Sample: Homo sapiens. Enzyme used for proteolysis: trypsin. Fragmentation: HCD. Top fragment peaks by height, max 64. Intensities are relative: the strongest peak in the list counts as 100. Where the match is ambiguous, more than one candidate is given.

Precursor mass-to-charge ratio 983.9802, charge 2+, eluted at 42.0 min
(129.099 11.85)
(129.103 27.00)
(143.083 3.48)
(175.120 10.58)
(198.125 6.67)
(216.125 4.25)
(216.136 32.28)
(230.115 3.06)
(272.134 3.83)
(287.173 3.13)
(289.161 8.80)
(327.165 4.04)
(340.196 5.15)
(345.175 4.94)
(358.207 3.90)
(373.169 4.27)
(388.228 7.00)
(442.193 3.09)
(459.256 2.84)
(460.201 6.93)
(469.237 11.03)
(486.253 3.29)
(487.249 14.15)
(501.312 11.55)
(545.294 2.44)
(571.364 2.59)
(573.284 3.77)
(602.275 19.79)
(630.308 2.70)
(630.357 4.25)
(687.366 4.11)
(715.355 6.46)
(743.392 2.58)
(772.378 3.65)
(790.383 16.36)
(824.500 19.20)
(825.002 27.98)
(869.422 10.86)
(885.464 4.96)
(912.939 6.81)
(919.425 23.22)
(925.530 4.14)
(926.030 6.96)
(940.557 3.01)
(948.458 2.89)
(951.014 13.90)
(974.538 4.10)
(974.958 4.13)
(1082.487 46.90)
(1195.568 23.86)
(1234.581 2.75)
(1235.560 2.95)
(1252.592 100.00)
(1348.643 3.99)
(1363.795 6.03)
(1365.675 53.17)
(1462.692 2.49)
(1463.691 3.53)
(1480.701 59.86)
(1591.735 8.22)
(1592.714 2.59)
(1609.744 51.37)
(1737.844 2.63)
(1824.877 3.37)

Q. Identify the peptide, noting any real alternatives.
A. AASKEDLGLYEC[+57.0215]ELVNR
Conf.: 99%

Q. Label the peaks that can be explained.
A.
b(2): 143.083
y(1): 175.120
b(3): 230.115
y(2)-NH3: 272.134
internal-ASK: 287.173
y(2): 289.161
internal-SKE-H2O: 327.165
b(4)-H2O: 340.196
internal-SKE: 345.175
b(4): 358.207
internal-KED: 373.169
y(3): 388.228
a(5): 459.256
internal-SKED: 460.201
b(5)-H2O: 469.237
internal-KEDL: 486.253
b(5): 487.249
y(4): 501.312
b(6): 602.275
y(5): 630.357
a(7): 687.366
b(7): 715.355
b(8): 772.378
y(6): 790.383
y(14)++: 869.422
b(9): 885.464
y(15)++: 912.939
y(7): 919.425
y(16)++: 948.458
y(8): 1082.487
y(9): 1195.568
y(10)-H2O: 1234.581
y(10)-NH3: 1235.560
y(10): 1252.592
y(11)-NH3: 1348.643
y(11): 1365.675
y(12)-H2O: 1462.692
y(12)-H2O iso1: 1463.691
y(12): 1480.701
y(13)-H2O: 1591.735
y(13)-NH3: 1592.714
y(13): 1609.744
y(14): 1737.844
y(15): 1824.877

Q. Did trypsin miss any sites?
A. Yes, 1: after K4.

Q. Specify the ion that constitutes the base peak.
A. m/z 1252.592 is y(10): the last 10 residues (GLYECELVNR), charge 1+.

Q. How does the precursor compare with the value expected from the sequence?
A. m/z (calc) = 983.9806; error = -0.4 ppm.

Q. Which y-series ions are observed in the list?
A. y1, y2, y3, y4, y5, y6, y7, y8, y9, y10, y11, y12, y13, y14, y15 and y16.